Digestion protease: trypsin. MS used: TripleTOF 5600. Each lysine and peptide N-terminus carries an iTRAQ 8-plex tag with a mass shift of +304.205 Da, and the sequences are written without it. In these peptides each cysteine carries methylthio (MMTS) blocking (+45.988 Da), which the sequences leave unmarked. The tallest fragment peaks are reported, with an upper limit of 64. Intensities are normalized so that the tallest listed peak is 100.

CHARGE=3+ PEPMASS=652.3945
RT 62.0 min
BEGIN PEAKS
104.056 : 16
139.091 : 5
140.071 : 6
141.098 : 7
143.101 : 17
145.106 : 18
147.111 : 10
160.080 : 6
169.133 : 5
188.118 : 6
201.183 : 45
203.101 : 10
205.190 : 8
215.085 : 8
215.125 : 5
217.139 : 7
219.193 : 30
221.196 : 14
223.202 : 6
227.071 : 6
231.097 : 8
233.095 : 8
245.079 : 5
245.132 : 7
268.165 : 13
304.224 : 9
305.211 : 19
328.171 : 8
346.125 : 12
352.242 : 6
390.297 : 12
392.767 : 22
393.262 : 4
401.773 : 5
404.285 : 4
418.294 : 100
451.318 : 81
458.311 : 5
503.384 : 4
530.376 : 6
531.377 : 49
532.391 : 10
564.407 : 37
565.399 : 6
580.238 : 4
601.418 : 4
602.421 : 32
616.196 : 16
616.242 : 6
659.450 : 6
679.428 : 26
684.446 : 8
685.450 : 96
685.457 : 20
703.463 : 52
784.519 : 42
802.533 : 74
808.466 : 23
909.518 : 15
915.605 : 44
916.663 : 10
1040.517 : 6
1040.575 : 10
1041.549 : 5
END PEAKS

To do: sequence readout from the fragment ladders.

At charge 3+, a precursor m/z of 652.3945 gives a neutral mass of 1954.162 Da.

For the y series, read from the C-terminus and start from water plus a proton (19.018):
y1 451.318: +432.300 = K(+304.21)
y2 564.407: +113.089 = L/I
y3 679.428: +115.021 = D
y4 808.466: +129.038 = E
y5 909.518: +101.052 = T
y6 1040.575: +131.057 = M
Interval from the last y ion to the full peptide (MH+): 914.59 = an unassigned stretch

Beginning at a proton (1.007), read the b ions from the N-terminus:
b1 418.294: +417.287 = L/I with the terminal +304.21
b2 531.377: +113.083 = L/I
b3 602.421: +71.044 = A
b4 703.463: +101.042 = T
b5 802.533: +99.070 = V
b6 915.605: +113.072 = L/I

Answer: the peptide is IIATVLMTEDIK, with calculated mass 1954.163 Da. The masses do not tell L from I, so that choice is not read from the ladders.

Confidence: secure, 99%
Fragment ions: 451.32 is y1 +K; 564.41 is y2 +I; 679.43 is y3 +D; 808.47 is y4 +E; 909.52 is y5 +T; 1040.58 is y6 +M; 418.29 is b1 +I; 531.38 is b2 +I; 602.42 is b3 +A; 703.46 is b4 +T; 802.53 is b5 +V; 915.61 is b6 +L; 685.46 is b4-H2O; 784.52 is b5-H2O; 390.30 is a1; 503.38 is a2; 203.10 is TE-CO internal; 215.09 is MT-H2O internal; 217.14 is LM-CO internal; 231.10 is TE internal; 233.10 is MT internal; 245.13 is LM internal; 346.13 is TED internal; 104.06 is imm M; 305.21 is whole tag